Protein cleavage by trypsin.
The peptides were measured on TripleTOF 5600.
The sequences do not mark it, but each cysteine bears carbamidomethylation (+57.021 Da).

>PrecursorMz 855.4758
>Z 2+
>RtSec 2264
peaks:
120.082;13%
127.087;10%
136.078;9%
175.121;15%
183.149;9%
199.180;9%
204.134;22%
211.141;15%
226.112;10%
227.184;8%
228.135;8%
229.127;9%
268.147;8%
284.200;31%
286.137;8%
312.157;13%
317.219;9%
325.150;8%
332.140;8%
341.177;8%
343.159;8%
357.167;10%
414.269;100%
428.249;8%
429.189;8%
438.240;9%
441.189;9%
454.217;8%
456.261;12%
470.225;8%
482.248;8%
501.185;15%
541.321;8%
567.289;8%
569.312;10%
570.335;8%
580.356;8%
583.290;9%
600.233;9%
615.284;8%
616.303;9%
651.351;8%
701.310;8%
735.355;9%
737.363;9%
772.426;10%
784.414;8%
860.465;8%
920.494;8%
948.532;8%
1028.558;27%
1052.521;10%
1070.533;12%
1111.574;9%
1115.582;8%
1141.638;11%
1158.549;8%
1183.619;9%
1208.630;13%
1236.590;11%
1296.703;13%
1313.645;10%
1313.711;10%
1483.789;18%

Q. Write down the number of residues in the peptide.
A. 18 residues.

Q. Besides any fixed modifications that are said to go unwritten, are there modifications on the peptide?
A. The answer is no.

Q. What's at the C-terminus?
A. Lysine, written K.

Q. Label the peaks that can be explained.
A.
- y2 +GK, 204.134
- y3 +I, 317.219
- y4 +P, 414.269
- y8, 772.426
- y11 +GAQ, 1028.558
- y12 +L, 1141.638
- y14 +GD, 1313.711
- y16 +GL, 1483.789
- b3 +ILG, 284.200
- b13, 1183.619
- b14 +I, 1296.703
- a2, 199.180
- internal GLG, 228.135

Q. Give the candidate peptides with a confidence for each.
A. ILGLGDLGAQGMGIPIGK [probable]

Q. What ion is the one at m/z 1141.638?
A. That's y12 at m/z 1141.638, in other words the last 12 residues (LGAQGMGIPIGK), charge 1+.

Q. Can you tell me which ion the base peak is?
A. The peak at m/z 414.269 is assigned to y4, which represents the last 4 residues (PIGK), charge 1+.

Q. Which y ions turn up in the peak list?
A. y2, y3, y4, y8, y11, y12, y14 and y16.